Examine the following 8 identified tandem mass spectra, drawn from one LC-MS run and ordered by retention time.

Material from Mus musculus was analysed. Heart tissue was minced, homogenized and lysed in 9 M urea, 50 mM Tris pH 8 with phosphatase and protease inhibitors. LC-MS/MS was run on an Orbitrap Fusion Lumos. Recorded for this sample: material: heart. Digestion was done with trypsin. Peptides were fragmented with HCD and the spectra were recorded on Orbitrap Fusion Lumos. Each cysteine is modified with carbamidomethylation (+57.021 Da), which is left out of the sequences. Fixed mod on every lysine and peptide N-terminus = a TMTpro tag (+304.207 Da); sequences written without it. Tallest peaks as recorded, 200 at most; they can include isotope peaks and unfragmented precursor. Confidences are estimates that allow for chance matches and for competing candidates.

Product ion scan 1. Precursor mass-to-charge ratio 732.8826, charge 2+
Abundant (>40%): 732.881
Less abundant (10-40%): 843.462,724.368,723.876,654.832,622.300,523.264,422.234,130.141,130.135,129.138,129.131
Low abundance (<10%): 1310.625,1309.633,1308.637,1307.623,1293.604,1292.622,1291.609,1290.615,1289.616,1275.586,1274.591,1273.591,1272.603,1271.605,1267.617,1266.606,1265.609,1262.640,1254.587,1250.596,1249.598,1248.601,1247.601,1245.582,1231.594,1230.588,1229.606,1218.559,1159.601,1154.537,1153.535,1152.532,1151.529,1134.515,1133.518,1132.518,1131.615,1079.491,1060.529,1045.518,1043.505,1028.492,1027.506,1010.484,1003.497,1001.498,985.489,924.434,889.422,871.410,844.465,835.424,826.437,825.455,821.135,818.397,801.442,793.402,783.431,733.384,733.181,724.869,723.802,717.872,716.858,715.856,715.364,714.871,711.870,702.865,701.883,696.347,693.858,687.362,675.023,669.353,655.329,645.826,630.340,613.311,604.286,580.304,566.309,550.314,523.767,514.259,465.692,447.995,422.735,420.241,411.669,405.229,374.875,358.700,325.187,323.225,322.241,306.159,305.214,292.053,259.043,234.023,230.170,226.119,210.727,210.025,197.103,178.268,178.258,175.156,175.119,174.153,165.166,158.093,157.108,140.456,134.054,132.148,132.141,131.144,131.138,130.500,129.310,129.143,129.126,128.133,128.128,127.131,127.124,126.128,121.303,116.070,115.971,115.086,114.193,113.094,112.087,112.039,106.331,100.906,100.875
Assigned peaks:
175.12 y1 +R
306.16 y2 +M
405.23 y3 +V
630.34 y5 +PQ
843.46 y7 +GR
422.23 y7^2
1045.52 y9 +SD
523.26 y9^2
420.24 b1 +D
622.30 b3 +SD
835.42 b5 +GR
1060.53 b7 +PQ
1159.60 b8 +V
580.30 b8^2
645.83 b9^2 +M
157.11 y1-18
158.09 y1-17
613.31 y5-17
826.44 y7-17
1027.51 y9-18
1028.49 y9-17
514.26 y9-18^2
604.29 b3-18
818.40 b5-17
1043.51 b7-17
1131.62 a8
723.88 prec-18^2
724.37 prec-17^2
732.88 prec^2
226.12 int(PQ)
325.19 int(PQV)
112.09 imm R-17
305.21 cleaved tag
126.13 reporter
127.12 reporter
127.13 reporter
128.13 reporter
128.13 reporter
129.13 reporter
129.13 reporter
129.14 reporter
129.14 reporter
130.14 reporter
130.14 reporter
131.14 reporter
131.14 reporter
132.14 reporter
132.15 reporter
422.74 y7^2 iso1
523.77 y9^2 iso1
724.87 prec-17^2 iso1
733.38 prec^2 iso1
844.47 y7 iso1
Candidate: DSDGRPQVMR (confidence 99%)
Elemental formula: C53[13C]7H102N18[15N]2O20S; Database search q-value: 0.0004; Observed mass: 1463.751 Da

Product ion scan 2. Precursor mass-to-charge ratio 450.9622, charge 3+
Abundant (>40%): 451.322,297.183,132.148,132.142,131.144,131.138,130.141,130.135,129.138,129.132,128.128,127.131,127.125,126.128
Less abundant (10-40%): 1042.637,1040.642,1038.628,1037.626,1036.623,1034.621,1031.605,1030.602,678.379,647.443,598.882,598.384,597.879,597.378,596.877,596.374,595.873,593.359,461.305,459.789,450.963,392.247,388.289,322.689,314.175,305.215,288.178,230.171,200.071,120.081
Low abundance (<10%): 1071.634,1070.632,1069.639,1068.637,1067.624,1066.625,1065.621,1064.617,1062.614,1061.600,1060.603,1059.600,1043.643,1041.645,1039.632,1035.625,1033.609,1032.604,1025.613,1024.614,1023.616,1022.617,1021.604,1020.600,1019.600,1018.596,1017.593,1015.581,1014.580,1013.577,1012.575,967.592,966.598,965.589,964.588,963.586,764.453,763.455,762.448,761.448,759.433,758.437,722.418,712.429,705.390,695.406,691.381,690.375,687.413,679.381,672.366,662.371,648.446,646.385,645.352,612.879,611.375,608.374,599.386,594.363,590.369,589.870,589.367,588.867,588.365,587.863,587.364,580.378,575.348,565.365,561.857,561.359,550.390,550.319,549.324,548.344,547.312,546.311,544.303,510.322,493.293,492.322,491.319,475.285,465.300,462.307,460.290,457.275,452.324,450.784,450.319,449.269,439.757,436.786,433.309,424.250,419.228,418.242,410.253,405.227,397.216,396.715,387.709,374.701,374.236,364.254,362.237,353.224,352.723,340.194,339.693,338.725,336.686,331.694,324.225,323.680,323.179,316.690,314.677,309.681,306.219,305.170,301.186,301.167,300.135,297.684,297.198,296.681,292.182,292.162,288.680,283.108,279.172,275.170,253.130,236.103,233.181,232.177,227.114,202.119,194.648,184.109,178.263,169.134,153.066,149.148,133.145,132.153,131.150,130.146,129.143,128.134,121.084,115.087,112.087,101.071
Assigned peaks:
550.39 y2 +VK
647.44 y3 +P
324.23 y3^2
362.24 b1 +G
461.31 b2 +V
352.72 b4^2 +SR
436.79 y5-18^2
687.41 b4-17
392.25 b5-18^2
433.31 a2
450.96 prec^3
112.09 imm R-17
305.22 cleaved tag
126.13 reporter
127.13 reporter
127.13 reporter
128.13 reporter
128.13 reporter
129.13 reporter
129.14 reporter
129.14 reporter
130.14 reporter
130.14 reporter
130.15 reporter
131.14 reporter
131.14 reporter
131.15 reporter
132.14 reporter
132.15 reporter
132.15 reporter
133.15 reporter
306.22 cleaved tag iso1
353.22 b4^2 iso1
462.31 b2 iso1
648.45 y3 iso1
Candidate: GVSRPVK (confidence 90%)
Elemental formula: C48[13C]14H109N13[15N]4O15; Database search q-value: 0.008; From protein: phosphopyruvate hydratase (Eno1, B0QZL1); Observed mass: 1349.865 Da

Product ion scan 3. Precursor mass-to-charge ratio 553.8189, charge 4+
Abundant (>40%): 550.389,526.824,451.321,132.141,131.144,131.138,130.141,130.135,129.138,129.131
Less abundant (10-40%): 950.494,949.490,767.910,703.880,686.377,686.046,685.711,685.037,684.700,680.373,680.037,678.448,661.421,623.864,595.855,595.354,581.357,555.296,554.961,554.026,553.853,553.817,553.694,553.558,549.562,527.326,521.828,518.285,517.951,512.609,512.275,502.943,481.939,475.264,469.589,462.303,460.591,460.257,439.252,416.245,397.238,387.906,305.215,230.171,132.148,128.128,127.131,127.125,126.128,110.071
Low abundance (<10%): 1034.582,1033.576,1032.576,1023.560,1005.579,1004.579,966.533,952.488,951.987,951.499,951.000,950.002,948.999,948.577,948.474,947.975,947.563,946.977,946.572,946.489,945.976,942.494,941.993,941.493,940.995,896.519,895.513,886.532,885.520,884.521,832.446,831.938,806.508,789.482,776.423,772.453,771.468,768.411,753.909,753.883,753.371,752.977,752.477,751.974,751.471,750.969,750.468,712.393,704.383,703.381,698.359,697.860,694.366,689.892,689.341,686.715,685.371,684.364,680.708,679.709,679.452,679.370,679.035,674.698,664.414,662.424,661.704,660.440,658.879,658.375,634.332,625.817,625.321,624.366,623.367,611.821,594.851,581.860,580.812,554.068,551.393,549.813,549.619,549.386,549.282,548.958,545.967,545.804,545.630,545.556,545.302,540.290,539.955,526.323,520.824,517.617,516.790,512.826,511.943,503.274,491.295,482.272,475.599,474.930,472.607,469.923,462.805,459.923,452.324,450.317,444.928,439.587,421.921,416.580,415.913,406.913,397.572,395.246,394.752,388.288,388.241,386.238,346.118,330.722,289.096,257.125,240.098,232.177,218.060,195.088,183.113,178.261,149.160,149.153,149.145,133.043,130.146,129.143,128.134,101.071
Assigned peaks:
451.32 y1 +K
550.39 y2 +V
678.45 y3 +Q
806.51 y4 +Q
966.53 y5 +C
1023.56 y6 +G
580.81 y7^2 +H
491.30 b1 +W
462.30 b2^2 +K
526.82 b3^2 +E
595.35 b4^2 +H
397.24 b4^3
623.86 b5^2 +G
416.25 b5^3
703.88 b6^2 +C
469.59 b6^3
767.91 b7^2 +Q
831.94 b8^2 +Q
660.44 y3-18
661.42 y3-17
789.48 y4-17
395.25 y4-17^2
475.26 y5-17^2
549.56 prec-17^4
553.82 prec^4
195.09 int(HG)
218.06 int(GC)
257.13 int(QQ)
289.10 int(CQ)
346.12 int(GCQ)
101.07 imm Q
110.07 imm H
133.04 imm C(cam)
305.22 cleaved tag
126.13 reporter
127.13 reporter
127.13 reporter
128.13 reporter
128.13 reporter
129.13 reporter
129.14 reporter
129.14 reporter
130.14 reporter
130.14 reporter
130.15 reporter
131.14 reporter
131.14 reporter
132.14 reporter
132.15 reporter
397.57 b4^3 iso1
416.58 b5^3 iso1
452.32 y1 iso1
462.81 b2^2 iso1
469.92 b6^3 iso1
527.33 b3^2 iso1
549.81 prec-17^4 iso1
551.39 y2 iso1
554.07 prec^4 iso1
595.86 b4^2 iso1
624.37 b5^2 iso1
662.42 y3-17 iso1
679.45 y3 iso1
704.38 b6^2 iso1
768.41 b7^2 iso1
832.45 b8^2 iso1
Candidate: WKEHGCQQVK (confidence 99%)
Elemental formula: C80[13C]21H161N21[15N]6O25S; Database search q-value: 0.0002; From protein: Protein-glutamine gamma-glutamyltransferase 2 (Tgm2, P21981); Observed mass: 2211.246 Da

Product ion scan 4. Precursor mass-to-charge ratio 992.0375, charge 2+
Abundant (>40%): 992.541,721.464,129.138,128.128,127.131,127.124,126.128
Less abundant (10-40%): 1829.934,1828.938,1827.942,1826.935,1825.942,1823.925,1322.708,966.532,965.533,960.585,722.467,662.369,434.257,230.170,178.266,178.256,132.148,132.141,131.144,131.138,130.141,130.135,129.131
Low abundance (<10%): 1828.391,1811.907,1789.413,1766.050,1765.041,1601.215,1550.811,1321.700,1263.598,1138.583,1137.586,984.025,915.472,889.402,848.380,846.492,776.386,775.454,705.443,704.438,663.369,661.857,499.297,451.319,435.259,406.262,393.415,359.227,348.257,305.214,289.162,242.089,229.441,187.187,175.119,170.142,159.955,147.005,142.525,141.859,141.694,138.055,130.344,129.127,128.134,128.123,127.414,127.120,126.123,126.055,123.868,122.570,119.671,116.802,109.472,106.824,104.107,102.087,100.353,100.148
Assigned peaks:
451.32 y1 +K
721.46 y3 +NR
965.53 y5 +ED
1137.59 y7 +GD
1321.70 y9 +IA
434.26 b1 +E
662.37 b3 +LD
775.45 b4 +I
846.49 b5 +A
704.44 y3-17
406.26 a1
305.21 cleaved tag
126.12 reporter
126.13 reporter
127.12 reporter
127.12 reporter
127.13 reporter
128.12 reporter
128.13 reporter
128.13 reporter
129.13 reporter
129.13 reporter
129.14 reporter
130.14 reporter
130.14 reporter
131.14 reporter
131.14 reporter
132.14 reporter
132.15 reporter
435.26 b1 iso1
663.37 b3 iso1
705.44 y3-17 iso1
722.47 y3 iso1
966.53 y5 iso1
Candidate: ELDIAGDEDNRK (confidence 99%)
Elemental formula: C71[13C]14H141N19[15N]4O30; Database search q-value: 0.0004; From protein: SH3 domain-binding glutamic acid-rich protein (Sh3bgr, Q9WUZ7); Observed mass: 1982.060 Da

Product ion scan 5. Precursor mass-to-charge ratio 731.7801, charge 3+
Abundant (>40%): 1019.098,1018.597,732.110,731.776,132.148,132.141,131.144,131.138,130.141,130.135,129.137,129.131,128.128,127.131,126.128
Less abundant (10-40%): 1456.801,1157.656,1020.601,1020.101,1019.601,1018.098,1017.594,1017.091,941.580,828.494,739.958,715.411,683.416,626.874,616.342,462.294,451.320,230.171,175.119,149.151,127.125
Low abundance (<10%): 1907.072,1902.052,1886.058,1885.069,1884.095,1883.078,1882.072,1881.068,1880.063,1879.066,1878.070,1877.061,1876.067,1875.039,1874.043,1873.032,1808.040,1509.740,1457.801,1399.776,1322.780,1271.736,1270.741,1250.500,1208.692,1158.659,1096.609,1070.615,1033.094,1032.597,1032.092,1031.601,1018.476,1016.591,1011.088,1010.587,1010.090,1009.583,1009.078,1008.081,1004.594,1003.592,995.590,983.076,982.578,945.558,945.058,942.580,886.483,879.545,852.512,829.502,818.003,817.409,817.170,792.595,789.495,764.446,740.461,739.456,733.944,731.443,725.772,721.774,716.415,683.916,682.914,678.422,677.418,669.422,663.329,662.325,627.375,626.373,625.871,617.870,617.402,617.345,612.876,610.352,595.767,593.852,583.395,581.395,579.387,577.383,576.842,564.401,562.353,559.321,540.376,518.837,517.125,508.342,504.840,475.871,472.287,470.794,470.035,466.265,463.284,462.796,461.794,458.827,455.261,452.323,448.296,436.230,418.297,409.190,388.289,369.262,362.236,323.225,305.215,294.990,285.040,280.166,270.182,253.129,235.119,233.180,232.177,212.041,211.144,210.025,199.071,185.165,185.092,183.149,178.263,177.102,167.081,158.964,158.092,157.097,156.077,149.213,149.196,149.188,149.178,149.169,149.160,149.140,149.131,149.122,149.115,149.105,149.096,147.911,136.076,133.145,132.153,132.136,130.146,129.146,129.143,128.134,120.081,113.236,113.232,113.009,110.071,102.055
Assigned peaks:
175.12 y1 +R
472.29 y4 +PSI
559.32 y5 +S
280.17 y5^2
616.34 y6 +G
715.41 y7 +V
828.49 y8 +L
941.58 y9 +L
1070.62 y10 +E
1157.66 y11 +S
1270.74 y12 +I
1399.78 y13 +E
1456.80 y14 +G
369.26 b1^2 +K
462.29 b3^2 +GE
518.84 b4^2 +I
562.35 b5^2 +S
626.87 b6^2 +E
683.42 b7^2 +L
739.96 b8^2 +L
789.50 b9^2 +V
818.00 b10^2 +G
158.09 y1-17
455.26 y4-17
617.87 b6-18^2
852.51 b11-18^2
725.77 prec-18^3
731.78 prec^3
157.10 int(VG)
167.08 int(SP-18)
185.09 int(SP)
270.18 int(LVG)
102.06 imm E
305.22 cleaved tag
126.13 reporter
127.13 reporter
127.13 reporter
128.13 reporter
128.13 reporter
129.13 reporter
129.14 reporter
129.14 reporter
129.15 reporter
130.14 reporter
130.14 reporter
130.15 reporter
131.14 reporter
131.14 reporter
132.14 reporter
132.14 reporter
132.15 reporter
132.15 reporter
133.15 reporter
462.80 b3^2 iso1
617.35 y6 iso1
627.38 b6^2 iso1
683.92 b7^2 iso1
716.42 y7 iso1
732.11 prec^3 iso1
740.46 b8^2 iso1
829.50 y8 iso1
942.58 y9 iso1
1158.66 y11 iso1
1271.74 y12 iso1
1457.80 y14 iso1
Candidate: KGEISELLVGSPSIR (confidence 90%)
Elemental formula: C85[13C]14H171N21[15N]4O29; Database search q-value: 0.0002; From protein: BSD domain-containing protein 1 (Bsdc1, Q80Y55); Observed mass: 2192.318 Da

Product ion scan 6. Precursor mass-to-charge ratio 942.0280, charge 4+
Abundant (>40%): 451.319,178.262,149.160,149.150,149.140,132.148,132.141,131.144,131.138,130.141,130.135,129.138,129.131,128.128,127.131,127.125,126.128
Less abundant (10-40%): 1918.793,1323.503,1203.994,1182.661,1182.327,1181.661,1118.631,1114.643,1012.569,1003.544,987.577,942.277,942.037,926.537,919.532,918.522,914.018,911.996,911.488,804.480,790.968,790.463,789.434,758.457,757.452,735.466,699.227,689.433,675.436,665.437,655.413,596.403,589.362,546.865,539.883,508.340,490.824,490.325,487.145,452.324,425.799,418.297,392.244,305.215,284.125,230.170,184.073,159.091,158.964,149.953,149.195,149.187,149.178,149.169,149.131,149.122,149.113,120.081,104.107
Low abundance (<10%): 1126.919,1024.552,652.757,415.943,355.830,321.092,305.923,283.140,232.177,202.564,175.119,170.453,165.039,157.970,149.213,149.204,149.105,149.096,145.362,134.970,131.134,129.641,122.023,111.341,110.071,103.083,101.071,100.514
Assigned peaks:
451.32 y1 +K
508.34 y2 +G
655.41 y3 +F
418.30 b1 +L
425.80 b2^2 +K
490.33 b3^2 +E
546.87 b4^2 +I
596.40 b5^2 +V
689.43 b7^2 +AD
790.46 b9^2 +SD
120.08 imm F
305.22 cleaved tag
126.13 reporter
127.13 reporter
127.13 reporter
128.13 reporter
129.13 reporter
129.14 reporter
130.14 reporter
130.14 reporter
131.13 reporter
131.14 reporter
131.14 reporter
132.14 reporter
132.15 reporter
452.32 y1 iso1
490.82 b3^2 iso1
790.97 b9^2 iso1
Candidate: LKEIVADSDVM(ox)LKEGYENFFGK (confidence 99%)
Elemental formula: C147[13C]28H278N30[15N]8O49S; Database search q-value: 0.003; Observed mass: 3764.083 Da

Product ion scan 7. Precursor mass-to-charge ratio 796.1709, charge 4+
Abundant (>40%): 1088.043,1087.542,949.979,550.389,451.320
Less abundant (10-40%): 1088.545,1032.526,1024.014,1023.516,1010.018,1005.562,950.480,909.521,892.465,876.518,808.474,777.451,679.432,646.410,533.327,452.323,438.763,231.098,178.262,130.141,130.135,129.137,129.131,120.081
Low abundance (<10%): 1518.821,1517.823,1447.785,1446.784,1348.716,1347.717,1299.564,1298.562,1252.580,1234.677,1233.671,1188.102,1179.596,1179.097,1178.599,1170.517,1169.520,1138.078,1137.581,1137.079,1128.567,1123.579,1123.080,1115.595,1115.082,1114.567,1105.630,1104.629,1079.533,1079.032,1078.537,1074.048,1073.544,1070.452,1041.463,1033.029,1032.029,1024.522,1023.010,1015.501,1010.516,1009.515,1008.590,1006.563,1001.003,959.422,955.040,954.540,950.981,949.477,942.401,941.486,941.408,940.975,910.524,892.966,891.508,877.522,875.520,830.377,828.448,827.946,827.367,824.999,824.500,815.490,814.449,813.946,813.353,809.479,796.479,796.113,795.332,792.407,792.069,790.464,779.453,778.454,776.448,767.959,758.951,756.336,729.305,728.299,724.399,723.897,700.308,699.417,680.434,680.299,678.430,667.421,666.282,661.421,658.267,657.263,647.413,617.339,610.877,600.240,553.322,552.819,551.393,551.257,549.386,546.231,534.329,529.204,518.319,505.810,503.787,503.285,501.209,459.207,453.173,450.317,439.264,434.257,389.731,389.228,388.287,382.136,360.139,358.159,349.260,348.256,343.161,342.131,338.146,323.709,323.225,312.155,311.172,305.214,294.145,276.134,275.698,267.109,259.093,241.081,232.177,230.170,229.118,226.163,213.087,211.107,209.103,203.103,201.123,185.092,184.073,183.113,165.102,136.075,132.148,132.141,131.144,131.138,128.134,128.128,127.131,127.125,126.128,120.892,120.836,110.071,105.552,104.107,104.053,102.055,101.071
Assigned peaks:
451.32 y1 +K
226.16 y1^2
550.39 y2 +V
275.70 y2^2
679.43 y3 +E
808.47 y4 +E
909.52 y5 +T
1008.59 y6 +V
434.26 b1 +E
533.33 b2 +V
646.41 b3 +L
777.45 b4 +M
876.52 b5 +V
1005.56 b6 +E
1104.63 b7 +V
1233.67 b8 +E
1347.72 b9 +N
1446.78 b10 +V
1517.82 b11 +A
827.95 b12^2 +H
892.47 b13^2 +E
949.98 b14^2 +D
1023.52 b15^2 +F
1087.54 b16^2 +Q
1137.08 b17^2 +V
661.42 y3-18
790.46 y4-18
891.51 y5-18
940.98 b14-18^2
1078.54 b16-18^2
1128.57 b17-17^2
1178.60 b18-18^2
183.11 int(VT-18)
201.12 int(VT)
203.10 int(TE-28)
209.10 int(AH)
211.11 int(VE-18)
213.09 int(TE-18)
229.12 int(VE)
231.10 int(TE)
241.08 int(EE-18)
259.09 int(EE)
267.11 int(HE)
276.13 int(FQ)
338.15 int(AHE)
342.13 int(TEE-18)
343.16 int(VEN)
358.16 int(EVE)
360.14 int(TEE)
382.14 int(HED)
453.17 int(AHED)
459.21 int(VTEE)
529.20 int(HEDF)
101.07 imm Q
102.06 imm E
104.05 imm M
110.07 imm H
120.08 imm F
305.21 cleaved tag
126.13 reporter
127.13 reporter
127.13 reporter
128.13 reporter
128.13 reporter
129.13 reporter
129.14 reporter
130.14 reporter
130.14 reporter
131.14 reporter
131.14 reporter
132.14 reporter
132.15 reporter
452.32 y1 iso1
534.33 b2 iso1
551.39 y2 iso1
647.41 b3 iso1
680.43 y3 iso1
778.45 b4 iso1
779.45 b4 iso2
809.48 y4 iso1
828.45 b12^2 iso1
877.52 b5 iso1
892.97 b13^2 iso1
910.52 y5 iso1
950.48 b14^2 iso1
950.98 b14^2 iso2
1006.56 b6 iso1
1024.01 b15^2 iso1
1024.52 b15^2 iso2
1079.03 b16-18^2 iso1
1079.53 b16-18^2 iso2
1088.04 b16^2 iso1
1088.55 b16^2 iso2
1105.63 b7 iso1
1137.58 b17^2 iso1
1138.08 b17^2 iso2
1179.10 b18-18^2 iso1
1179.60 b18-18^2 iso2
1234.68 b8 iso1
1348.72 b9 iso1
1447.79 b10 iso1
1518.82 b11 iso1
Candidate: EVLMVEVENVAHEDFQVTEEVK (confidence 99%)
Elemental formula: C128[13C]14H227N29[15N]4O46S; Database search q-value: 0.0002; From protein: Lon protease homolog, mitochondrial (Lonp1, Q8CGK3); Observed mass: 3180.654 Da

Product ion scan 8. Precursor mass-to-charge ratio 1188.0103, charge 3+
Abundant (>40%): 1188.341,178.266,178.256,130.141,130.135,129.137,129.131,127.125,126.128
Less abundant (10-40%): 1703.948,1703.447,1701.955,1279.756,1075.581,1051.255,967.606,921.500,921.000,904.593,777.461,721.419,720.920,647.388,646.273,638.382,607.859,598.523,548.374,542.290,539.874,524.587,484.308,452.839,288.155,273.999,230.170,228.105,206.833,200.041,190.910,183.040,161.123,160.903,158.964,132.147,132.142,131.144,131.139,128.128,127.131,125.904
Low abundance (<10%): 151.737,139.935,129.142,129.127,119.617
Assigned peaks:
548.37 y2 +PK
904.59 y5 +ISR
1279.76 y8 +FLD
967.61 b3 +KTE
484.31 b3^2
647.39 b7^2
720.92 b8^2 +F
777.46 b9^2 +I
921.00 b12^2 +DGD
638.38 b7-18^2
126.13 reporter
127.13 reporter
127.13 reporter
128.13 reporter
129.13 reporter
129.13 reporter
129.14 reporter
129.14 reporter
130.14 reporter
130.14 reporter
131.14 reporter
131.14 reporter
132.14 reporter
132.15 reporter
721.42 b8^2 iso1
921.50 b12^2 iso1
Candidate: KTEPATGFIDGDLIESFLDISRPK (confidence 90%)
Elemental formula: C143[13C]21H264N32[15N]6O48; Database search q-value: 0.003; From protein: DNA damage-binding protein 1 (Ddb1, Q3U1J4); Observed mass: 3561.009 Da